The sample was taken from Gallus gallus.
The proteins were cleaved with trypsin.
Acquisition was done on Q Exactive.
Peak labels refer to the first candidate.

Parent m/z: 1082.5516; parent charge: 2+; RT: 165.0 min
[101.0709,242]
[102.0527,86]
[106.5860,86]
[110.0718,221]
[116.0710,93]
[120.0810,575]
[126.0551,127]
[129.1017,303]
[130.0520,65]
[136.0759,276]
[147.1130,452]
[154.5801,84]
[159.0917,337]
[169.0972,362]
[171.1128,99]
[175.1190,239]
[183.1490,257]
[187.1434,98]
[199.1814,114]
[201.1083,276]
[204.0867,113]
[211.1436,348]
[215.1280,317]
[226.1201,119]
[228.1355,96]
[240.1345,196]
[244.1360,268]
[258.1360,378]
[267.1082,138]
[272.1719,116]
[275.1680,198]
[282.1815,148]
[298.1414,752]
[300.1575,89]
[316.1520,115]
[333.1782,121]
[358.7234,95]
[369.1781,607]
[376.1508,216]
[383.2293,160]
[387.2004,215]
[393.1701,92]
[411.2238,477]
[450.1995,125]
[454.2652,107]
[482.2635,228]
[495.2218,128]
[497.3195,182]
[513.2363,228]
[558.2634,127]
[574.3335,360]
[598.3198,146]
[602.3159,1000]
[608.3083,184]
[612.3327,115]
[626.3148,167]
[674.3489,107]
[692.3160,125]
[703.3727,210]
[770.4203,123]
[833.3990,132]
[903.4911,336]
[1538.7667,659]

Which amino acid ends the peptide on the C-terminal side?
Residue: lysine (K).

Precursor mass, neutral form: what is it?
The m/z less the proton mass (1.00728), all multiplied by 2, is 2163.089 Da.

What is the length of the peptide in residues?
Residues: 19.

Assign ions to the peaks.
- 147.1130: y1
- 275.1680: y2
- 574.3335: y4
- 703.3727: y5
- 903.4911: y7
- 1538.7667: y12
- 211.1436: b2
- 282.1815: b3
- 411.2238: b4
- 482.2635: b5
- 626.3148: b7
- 129.1017: y1-H2O
- 833.3990: y14-NH3++
- 608.3083: b7-H2O
- 183.1490: a2
- 383.2293: a4
- 454.2652: a5
- 598.3198: a7
- 298.1414: internal PAE
- 369.1781: internal PAEA
- 376.1508: internal PYD
- 101.0709: Q immonium
- 120.0810: F immonium
- 136.0759: Y immonium
- 159.0917: W immonium

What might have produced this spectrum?
- LPAEAGSPYDFISLEWLQK - 99%

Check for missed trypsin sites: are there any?
The peptide contains none.

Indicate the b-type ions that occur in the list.
b2, b3, b4, b5 and b7.

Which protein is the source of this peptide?
Ubiquitin carboxyl-terminal hydrolase 48 (USP48, Q5ZM45), residues 476 to 494.